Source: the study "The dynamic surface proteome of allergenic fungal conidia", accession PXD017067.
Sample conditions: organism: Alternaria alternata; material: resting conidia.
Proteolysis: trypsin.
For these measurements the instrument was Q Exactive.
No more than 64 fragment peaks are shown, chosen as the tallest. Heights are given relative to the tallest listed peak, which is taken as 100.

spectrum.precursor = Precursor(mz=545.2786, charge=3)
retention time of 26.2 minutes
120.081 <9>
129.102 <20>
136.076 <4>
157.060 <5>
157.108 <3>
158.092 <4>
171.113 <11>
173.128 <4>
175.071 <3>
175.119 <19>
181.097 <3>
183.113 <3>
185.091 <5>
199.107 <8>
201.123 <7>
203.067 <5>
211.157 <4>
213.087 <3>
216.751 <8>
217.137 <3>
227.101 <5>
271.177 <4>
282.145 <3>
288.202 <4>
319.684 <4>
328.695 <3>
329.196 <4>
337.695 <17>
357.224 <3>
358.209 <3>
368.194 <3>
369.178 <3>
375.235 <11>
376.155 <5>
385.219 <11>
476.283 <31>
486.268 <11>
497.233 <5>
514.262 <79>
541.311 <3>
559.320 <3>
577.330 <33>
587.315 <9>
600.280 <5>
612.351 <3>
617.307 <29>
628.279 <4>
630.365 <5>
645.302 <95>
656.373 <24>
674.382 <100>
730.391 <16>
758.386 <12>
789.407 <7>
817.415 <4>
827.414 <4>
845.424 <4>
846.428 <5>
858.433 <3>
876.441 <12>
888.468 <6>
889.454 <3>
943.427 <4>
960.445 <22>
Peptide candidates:
  RVEEMISDPTTSIR (confidence 99%)
Modified residues: none
Chemical formula: C67H116N20O25S
Theoretical neutral mass: 1632.8141 Da
Mass error: -0.1 ppm
Cleavages seen: 11 of 13
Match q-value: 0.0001
Protein match: non-chaperonin molecular chaperone ATPase (AA0117_g8627, A0A177DPM7)
Residues: 553-566
Measured neutral mass: 1632.814 Da
Cleavage: one end was not made by the enzyme
Stretches of unproven order: R1-E3
Assigned peaks:
y1 175.119
y2 288.202
y3 375.235
y4 476.283
y5 577.330
y6 674.382
y6++ 337.695
y7 789.407
y8 876.441
b3 385.219
b4 514.262
b5 645.302
b6 758.386
b7 845.424
b8 960.445
y1-H2O 157.108
y1-NH3 158.092
y2-NH3 271.177
y3-NH3 358.209
y5-H2O 559.320
y6-H2O 656.373
y8-H2O 858.433
b2-NH3++ 120.081
b3-NH3 368.194
b4-NH3 497.233
b5-NH3 628.279
b7-H2O 827.414
b8-NH3 943.427
a3 357.224
a4 486.268
a5 617.307
a6 730.391
precursor++ 817.415
int(PT-CO) 171.113
int(IS-CO) 173.128
int(SD-CO) 175.071
int(PT-H2O) 181.097
int(IS-H2O) 183.113
int(DP-CO) 185.091
int(PT) 199.107
int(IS) 201.123
int(SD) 203.067
int(DP) 213.087